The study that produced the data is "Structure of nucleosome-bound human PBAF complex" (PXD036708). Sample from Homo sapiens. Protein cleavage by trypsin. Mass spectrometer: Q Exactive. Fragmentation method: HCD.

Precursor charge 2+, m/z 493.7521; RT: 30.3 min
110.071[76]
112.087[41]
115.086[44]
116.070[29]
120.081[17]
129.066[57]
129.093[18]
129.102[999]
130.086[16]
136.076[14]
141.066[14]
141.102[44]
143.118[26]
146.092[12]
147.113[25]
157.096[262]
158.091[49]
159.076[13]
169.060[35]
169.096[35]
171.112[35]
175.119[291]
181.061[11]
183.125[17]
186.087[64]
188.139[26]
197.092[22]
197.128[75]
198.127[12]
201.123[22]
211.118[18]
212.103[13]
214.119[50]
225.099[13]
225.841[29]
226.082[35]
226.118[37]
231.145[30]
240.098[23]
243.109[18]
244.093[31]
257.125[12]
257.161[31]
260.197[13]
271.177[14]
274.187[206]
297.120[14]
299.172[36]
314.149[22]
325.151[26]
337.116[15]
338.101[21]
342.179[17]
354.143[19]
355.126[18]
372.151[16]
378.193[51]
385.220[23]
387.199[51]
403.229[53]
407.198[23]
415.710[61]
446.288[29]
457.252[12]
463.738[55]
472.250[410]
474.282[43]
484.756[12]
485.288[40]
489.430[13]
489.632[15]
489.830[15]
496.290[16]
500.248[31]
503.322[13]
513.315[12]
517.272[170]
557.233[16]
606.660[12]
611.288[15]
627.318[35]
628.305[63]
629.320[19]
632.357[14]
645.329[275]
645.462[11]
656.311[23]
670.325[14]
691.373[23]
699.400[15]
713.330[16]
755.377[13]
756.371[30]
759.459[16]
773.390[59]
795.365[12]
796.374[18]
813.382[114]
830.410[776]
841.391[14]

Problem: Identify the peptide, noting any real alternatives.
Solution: (carb)-IGQQNEVR
Reliability: 85%

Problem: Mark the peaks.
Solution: y1 175.12, y2 274.19, y3 403.23, y4 517.27, y5 645.33, y6 773.39, y6^2 387.20, y7 830.41, y7^2 415.71, b1 157.10, b2 214.12, b3 342.18, y1-NH3 158.09, y2-NH3 257.16, y3-H2O 385.22, y4-NH3 500.25, y5-H2O 627.32, y5-NH3 628.31, y6-H2O 755.38, y6-H2O^2 378.19, y7-NH3 813.38, y7-NH3^2 407.20, b3-NH3 325.15, b7-NH3 795.37, a1 129.10, int GQ 186.09, int NE-H2O 226.08, int QN 243.11, int NE 244.09, int QQ 257.13, int QNE-H2O 354.14, int QNE 372.15, imm(R-NH3) 112.09

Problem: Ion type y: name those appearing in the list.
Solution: y1, y2, y3, y4, y5, y6 and y7.

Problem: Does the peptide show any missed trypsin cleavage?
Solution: There are none.